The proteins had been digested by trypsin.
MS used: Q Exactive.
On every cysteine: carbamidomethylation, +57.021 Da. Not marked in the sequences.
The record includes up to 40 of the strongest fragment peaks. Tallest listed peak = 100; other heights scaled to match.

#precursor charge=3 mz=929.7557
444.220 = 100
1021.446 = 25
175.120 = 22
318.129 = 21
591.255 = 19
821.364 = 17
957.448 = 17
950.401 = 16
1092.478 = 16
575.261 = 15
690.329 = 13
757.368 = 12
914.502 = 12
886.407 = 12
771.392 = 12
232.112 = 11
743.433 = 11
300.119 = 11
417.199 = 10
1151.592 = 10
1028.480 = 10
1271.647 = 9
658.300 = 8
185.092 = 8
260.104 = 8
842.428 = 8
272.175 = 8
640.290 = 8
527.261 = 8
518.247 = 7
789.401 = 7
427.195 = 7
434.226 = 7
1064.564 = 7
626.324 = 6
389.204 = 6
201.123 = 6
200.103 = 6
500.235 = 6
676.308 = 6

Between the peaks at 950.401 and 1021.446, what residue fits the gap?
The observed gap, 71.045, agrees with the residue mass of alanine (A), 71.037.

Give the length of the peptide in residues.
It contains 27 residues.

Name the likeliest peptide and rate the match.
TTDVTGTIAQFTADDGTAAEMVM(ox)PGDR [95%]

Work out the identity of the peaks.
175.120 → y(1)
185.092 → b(2)-H2O
200.103 → internal AQ
201.123 → internal VT
300.119 → b(3)-H2O
318.129 → b(3)
389.204 → a(4)
417.199 → b(4)
427.195 → y(4)-NH3
444.220 → y(4)
500.235 → b(5)-H2O
518.247 → b(5)
527.261 → y(5)-CH4SO
575.261 → b(6)
591.255 → y(5)
626.324 → y(6)-CH4SO
658.300 → b(7)-H2O
676.308 → b(7)
690.329 → y(6)
757.368 → y(7)-CH4SO
771.392 → b(8)-H2O
789.401 → b(8)
821.364 → y(7)
842.428 → b(9)-H2O
886.407 → y(8)-CH4SO
950.401 → y(8)
957.448 → y(9)-CH4SO
1021.446 → y(9)
1028.480 → y(10)-CH4SO
1092.478 → y(10)

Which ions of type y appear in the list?
y1, y4, y5, y6, y7, y8, y9 and y10.

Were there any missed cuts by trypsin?
Missed cleavages: none.